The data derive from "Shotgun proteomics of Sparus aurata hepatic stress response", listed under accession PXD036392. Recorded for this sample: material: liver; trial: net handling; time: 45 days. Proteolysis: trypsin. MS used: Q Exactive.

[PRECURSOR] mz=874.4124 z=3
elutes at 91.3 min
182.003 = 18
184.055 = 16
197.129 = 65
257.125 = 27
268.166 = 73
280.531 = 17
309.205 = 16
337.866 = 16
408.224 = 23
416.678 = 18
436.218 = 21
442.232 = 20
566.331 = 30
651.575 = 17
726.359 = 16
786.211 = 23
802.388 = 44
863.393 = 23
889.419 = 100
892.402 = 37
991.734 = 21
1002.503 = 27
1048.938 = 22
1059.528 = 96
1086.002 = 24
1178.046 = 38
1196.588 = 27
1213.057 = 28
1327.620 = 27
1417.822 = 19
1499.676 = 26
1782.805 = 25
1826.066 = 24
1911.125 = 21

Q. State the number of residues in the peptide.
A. The peptide is 25 residues long.

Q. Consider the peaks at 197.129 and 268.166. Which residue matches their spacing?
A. The two peaks differ by 71.037; this matches alanine (A), residue mass 71.037.

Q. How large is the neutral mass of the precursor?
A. By the relation M = (m/z − 1.00728) × 3, M is 2620.215 Da.

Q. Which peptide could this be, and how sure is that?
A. PVAANLC(cam)IGPEGDMHGISPAEC(cam)AVR
Certainty: almost certain
Other candidates: -

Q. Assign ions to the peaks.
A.
- b2, 197.13
- internal AAN, 257.13
- b3, 268.17
- b5-NH3, 436.22
- b6, 566.33
- b7, 726.36
- y7, 802.39
- y16++, 863.39
- y8, 889.42
- y9, 1002.50
- y10, 1059.53
- y11, 1196.59
- y23++, 1213.06
- y12, 1327.62
- y14, 1499.68
- y17, 1782.81

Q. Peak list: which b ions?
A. b2, b3, b6 and b7.

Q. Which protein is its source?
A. Betaine homocysteine methyltransferase 6 (BHMT6, A0A0A6YZ07), residues 173 to 197.